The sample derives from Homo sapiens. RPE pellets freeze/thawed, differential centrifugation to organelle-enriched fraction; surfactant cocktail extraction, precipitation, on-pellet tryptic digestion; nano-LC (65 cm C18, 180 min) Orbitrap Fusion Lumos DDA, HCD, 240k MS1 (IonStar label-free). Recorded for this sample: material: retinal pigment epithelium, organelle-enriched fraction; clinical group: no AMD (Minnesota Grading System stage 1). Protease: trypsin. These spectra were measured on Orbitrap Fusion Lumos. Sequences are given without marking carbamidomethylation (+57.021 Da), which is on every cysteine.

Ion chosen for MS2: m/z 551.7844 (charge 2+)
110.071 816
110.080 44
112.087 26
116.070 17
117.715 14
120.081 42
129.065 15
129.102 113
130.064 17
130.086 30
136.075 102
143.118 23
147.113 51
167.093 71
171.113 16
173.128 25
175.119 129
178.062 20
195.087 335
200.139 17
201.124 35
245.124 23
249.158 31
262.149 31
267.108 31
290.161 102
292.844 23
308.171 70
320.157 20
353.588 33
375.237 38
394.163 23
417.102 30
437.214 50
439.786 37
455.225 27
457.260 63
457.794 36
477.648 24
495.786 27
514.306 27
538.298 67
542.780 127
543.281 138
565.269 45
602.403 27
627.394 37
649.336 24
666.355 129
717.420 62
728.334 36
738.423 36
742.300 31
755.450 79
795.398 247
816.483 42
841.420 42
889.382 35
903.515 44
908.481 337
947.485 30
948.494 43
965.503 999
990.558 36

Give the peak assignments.
175.119 (y1 +R); 262.149 (y2 +S); 375.237 (y3 +L); 538.298 (y4 +Y); 666.355 (y5 +Q); 795.398 (y6 +E); 908.481 (y7 +L); 965.503 (y8 +G); 195.087 (b2 +HG); 308.171 (b3 +L); 437.214 (b4 +E); 565.269 (b5 +Q); 728.334 (b6 +Y); 841.420 (b7 +L); 245.124 (y2-NH3); 649.336 (y5-NH3); 947.485 (y8-H2O); 290.161 (b3-H2O); 167.093 (a2); 542.780 (p-H2O(2+)); 143.118 (int GL-CO); 171.113 (int GL); 173.128 (int LS-CO); 201.124 (int LS); 110.071 (Imm-H); 112.087 (Imm-R-NH3); 136.075 (Imm-Y); 543.281 (p-H2O(2+) isotope)

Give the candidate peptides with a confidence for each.
HGLEQYLSR (99%)